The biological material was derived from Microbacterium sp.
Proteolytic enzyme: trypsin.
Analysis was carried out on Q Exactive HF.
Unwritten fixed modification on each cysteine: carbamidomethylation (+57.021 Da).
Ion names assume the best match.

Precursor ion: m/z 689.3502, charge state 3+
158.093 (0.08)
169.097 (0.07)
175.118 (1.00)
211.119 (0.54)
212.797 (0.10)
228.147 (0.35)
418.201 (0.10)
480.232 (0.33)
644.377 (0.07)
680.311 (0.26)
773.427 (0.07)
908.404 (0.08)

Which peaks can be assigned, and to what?
y1 +R = 175.118, y3 +NE = 418.201, y5 +LL = 644.377, y6 +E = 773.427, b2 +AR = 228.147, b4 +HD = 480.232, b6 +AE = 680.311, b8 +VE = 908.404, y1-NH3 = 158.093, b2-NH3 = 211.119

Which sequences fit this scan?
{"ARHDAEVEQTRELLNER": "99%"}

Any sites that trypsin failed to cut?
It contains 2, located after R2 and R11.